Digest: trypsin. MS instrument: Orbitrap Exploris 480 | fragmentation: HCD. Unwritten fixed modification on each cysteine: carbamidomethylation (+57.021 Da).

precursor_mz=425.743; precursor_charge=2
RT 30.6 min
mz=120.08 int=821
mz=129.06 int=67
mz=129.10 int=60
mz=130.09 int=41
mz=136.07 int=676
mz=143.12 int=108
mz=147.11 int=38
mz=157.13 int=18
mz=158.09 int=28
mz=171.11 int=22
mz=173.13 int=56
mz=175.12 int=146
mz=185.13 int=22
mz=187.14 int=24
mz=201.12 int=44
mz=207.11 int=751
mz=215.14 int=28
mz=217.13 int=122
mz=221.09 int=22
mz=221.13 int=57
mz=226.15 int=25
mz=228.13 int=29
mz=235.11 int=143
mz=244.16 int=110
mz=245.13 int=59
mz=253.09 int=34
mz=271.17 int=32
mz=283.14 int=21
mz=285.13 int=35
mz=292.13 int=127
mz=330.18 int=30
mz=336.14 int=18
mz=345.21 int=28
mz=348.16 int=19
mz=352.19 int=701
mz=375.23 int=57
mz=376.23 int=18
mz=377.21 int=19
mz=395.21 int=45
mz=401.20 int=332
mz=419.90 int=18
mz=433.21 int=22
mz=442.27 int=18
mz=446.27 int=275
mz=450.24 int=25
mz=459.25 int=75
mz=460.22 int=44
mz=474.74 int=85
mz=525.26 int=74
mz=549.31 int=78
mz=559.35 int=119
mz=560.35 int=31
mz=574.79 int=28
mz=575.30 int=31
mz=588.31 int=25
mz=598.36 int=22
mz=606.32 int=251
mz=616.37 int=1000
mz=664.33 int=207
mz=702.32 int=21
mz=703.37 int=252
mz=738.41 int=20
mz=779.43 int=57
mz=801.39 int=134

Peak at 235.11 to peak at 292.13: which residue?
Delta = 57.02; match: glycine (G) (residue mass 57.02).

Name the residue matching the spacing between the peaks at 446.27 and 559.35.
The step is 113.08; leucine or isoleucine (L/I) has residue mass 113.08 and matches it.

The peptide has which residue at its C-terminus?
Arginine, symbol R.

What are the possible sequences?
- AYGLASLR | 99%

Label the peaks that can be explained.
y1 175.12
y3 375.23
y4 446.27
y5 559.35
y6 616.37
y7 779.43
b2 235.11
b3 292.13
y1-17 158.09
y2-17 271.17
y6-18 598.36
a2 207.11
internal-GL-28 143.12
internal-LA-28 157.13
internal-GL 171.11
internal-SL-28 173.13
internal-LA 185.13
internal-SL 201.12
internal-YG 221.09
imm(Y) 136.07

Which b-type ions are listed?
b2 and b3.

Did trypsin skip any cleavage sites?
Missed sites: 0.

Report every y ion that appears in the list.
y1, y3, y4, y5, y6 and y7.

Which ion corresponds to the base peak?
The ion observed at m/z 616.37 is y6. It represents the last 6 residues (GLASLR), charge 1+.